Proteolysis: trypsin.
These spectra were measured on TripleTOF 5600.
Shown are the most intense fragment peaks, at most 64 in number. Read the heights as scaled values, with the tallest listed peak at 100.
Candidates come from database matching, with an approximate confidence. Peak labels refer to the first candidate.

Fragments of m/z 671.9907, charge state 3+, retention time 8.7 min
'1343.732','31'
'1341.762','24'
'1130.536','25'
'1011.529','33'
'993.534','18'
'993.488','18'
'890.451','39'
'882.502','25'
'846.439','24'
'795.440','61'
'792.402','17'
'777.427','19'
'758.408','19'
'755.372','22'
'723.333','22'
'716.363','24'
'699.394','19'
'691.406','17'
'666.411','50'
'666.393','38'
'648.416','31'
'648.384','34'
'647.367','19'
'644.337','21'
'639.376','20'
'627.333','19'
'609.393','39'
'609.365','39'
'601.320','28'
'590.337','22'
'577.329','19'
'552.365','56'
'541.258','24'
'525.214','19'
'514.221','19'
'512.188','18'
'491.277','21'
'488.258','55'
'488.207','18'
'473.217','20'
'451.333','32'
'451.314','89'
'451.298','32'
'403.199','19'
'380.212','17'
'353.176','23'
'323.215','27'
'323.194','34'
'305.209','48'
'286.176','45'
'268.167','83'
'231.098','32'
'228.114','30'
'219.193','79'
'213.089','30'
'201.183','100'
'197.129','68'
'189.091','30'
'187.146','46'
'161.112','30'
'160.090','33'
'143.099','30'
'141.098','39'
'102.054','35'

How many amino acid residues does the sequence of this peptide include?
Number of residues: 17.

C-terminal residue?
K = lysine.

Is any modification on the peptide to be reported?
Yes. What should be reported: an iTRAQ 8-plex tag on K17.

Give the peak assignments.
102.054 Imm-E
187.146 a2
197.129 b2-H2O
268.167 b3-H2O
286.176 b3
305.209 y3^2
451.314 y1
552.365 y2
609.393 y3
644.337 b7
648.384 y4-H2O
666.411 y4
755.372 b8-H2O
777.427 y5-H2O
795.440 y5
882.502 y6
993.534 y7-H2O
1011.529 y7

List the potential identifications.
ITALGSTETEESEGGTK[iTRAQ8plex], 99%

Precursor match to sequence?
Calculated m/z 672.0092 implies an error of -27.5 ppm.

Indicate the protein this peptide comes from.
Protein HHL1 (Ahy_A10g050525, A0A445B9J3), residues 215 to 231; the same sequence is also encoded elsewhere (other genes: 1).